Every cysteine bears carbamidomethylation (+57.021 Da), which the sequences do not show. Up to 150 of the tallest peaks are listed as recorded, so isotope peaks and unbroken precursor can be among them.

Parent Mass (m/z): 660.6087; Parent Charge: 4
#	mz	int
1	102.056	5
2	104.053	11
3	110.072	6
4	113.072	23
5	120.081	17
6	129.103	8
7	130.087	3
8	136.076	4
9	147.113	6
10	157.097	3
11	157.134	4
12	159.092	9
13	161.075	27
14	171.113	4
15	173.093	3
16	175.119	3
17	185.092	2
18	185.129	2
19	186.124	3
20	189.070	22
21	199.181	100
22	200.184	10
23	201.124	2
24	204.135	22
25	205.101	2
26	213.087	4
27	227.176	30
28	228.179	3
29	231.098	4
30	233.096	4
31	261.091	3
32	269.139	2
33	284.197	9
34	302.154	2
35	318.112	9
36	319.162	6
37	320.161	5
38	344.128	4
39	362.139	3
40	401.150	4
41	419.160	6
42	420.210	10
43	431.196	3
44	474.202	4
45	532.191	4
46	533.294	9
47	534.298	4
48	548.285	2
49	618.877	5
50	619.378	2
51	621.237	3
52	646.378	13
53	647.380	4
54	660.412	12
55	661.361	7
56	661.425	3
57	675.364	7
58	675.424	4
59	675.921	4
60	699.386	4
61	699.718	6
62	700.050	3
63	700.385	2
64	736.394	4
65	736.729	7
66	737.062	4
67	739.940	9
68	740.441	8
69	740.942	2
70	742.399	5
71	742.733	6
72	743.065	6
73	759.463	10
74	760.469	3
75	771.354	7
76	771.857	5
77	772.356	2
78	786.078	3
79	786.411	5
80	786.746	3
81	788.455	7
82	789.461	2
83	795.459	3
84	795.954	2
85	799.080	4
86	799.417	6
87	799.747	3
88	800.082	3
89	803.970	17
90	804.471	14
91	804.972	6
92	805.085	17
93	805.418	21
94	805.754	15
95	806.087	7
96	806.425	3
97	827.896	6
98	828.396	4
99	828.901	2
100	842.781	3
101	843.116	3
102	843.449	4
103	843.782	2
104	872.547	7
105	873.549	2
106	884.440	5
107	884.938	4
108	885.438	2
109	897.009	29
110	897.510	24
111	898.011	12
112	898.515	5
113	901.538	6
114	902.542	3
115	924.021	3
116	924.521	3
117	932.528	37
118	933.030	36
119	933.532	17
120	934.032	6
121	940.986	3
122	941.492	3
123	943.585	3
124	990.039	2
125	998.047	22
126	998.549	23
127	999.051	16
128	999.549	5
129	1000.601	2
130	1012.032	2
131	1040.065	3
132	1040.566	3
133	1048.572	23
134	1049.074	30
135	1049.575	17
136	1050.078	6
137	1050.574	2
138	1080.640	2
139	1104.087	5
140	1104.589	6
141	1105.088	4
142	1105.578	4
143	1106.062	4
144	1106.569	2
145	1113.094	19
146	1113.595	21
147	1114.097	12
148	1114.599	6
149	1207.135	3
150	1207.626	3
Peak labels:
- 102.056: imm(E)
- 104.053: imm(M)
- 110.072: imm(H)
- 129.103: y1-H2O
- 130.087: y1-NH3
- 147.113: y1
- 157.134: AI-CO internal
- 159.092: imm(W)
- 161.075: GM-CO internal
- 171.113: LG internal
- 185.129: AI internal
- 186.124: y2-H2O
- 189.070: GM internal
- 199.181: a2
- 200.184: a2 13C
- 204.135: y2
- 205.101: TM-CO internal
- 213.087: ET-H2O internal
- 227.176: b2
- 228.179: b2 13C
- 231.098: ET internal
- 233.096: TM internal
- 261.091: ME internal
- 284.197: b3
- 302.154: LGM internal
- 318.112: GME internal
- 319.162: y3
- 344.128: MET-H2O internal
- 362.139: MET internal
- 419.160: GMET internal
- 420.210: y4
- 431.196: LGME internal
- 533.294: y5
- 534.298: y5 13C
- 618.877: y11 2+
- 619.378: y11 2+ 13C
- 646.378: y6
- 647.380: y6 13C
- 675.424: y12 2+
- 675.921: y12 2+ 13C
- 699.386: y18 3+
- 699.718: y18 3+ 13C
- 700.050: y18 3+ 13C2
- 700.385: y18 3+ 13C3
- 739.940: y13 2+
- 740.441: y13 2+ 13C
- 740.942: y13 2+ 13C2
- 742.399: y19 3+
- 742.733: y19 3+ 13C
- 743.065: y19 3+ 13C2
- 759.463: y7
- 760.469: y7 13C
- 786.078: y20 3+
- 786.411: y20 3+ 13C
- 786.746: y20 3+ 13C2
- 795.459: y14-NH3 2+
- 795.954: y14-NH3 2+ 13C
- 803.970: y14 2+
- 804.471: y14 2+ 13C
- 804.972: y14 2+ 13C2
- 805.085: y21 3+
- 805.418: y21 3+ 13C
- 805.754: y21 3+ 13C2
- 806.087: y21 3+ 13C3
- 842.781: y22 3+
- 843.116: y22 3+ 13C
- 843.449: y22 3+ 13C2
- 843.782: y22 3+ 13C3
- 872.547: y8
- 873.549: y8 13C
- 884.440: b15 2+
- 884.938: b15 2+ 13C
- 885.438: b15 2+ 13C2
- 897.009: y15 2+
- 897.510: y15 2+ 13C
- 898.011: y15 2+ 13C2
- 898.515: y15 2+ 13C3
- 924.021: y16-NH3 2+
- 924.521: y16-NH3 2+ 13C
- 932.528: y16 2+
- 933.030: y16 2+ 13C
- 933.532: y16 2+ 13C2
- 934.032: y16 2+ 13C3
- 940.986: b16 2+
- 941.492: b16 2+ 13C
- 943.585: y9
- 998.047: y17 2+
- 998.549: y17 2+ 13C
- 999.051: y17 2+ 13C2
- 999.549: y17 2+ 13C3
- 1040.065: y18-NH3 2+
- 1040.566: y18-NH3 2+ 13C
- 1048.572: y18 2+
- 1049.074: y18 2+ 13C
- 1049.575: y18 2+ 13C2
- 1050.078: y18 2+ 13C3
- 1080.640: y10
- 1104.087: y19-H2O 2+
- 1104.589: y19-H2O 2+ 13C
- 1105.088: y19-H2O 2+ 13C2
- 1113.094: y19 2+
- 1113.595: y19 2+ 13C
- 1114.097: y19 2+ 13C2
- 1114.599: y19 2+ 13C3
- 1207.135: y21 2+
Leading candidate: LLGMETMAWQEIRHAIILLTDGK (99%)
PTMs: none | Molecular formula: C118H195N31O33S2 | Calculated mass: 2638.3975 Da | Precursor error: +3.1 ppm | Source protein: Complement C2 (C2, P06681) | Protein positions: 356-378 | Measured neutral mass: 2638.406 Da | Stretches of unproven order: none

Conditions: Sampled organism(s): Homo sapiens. The sample: material: blood plasma. Cleavage enzyme: trypsin. Note that fragmentation was by HCD.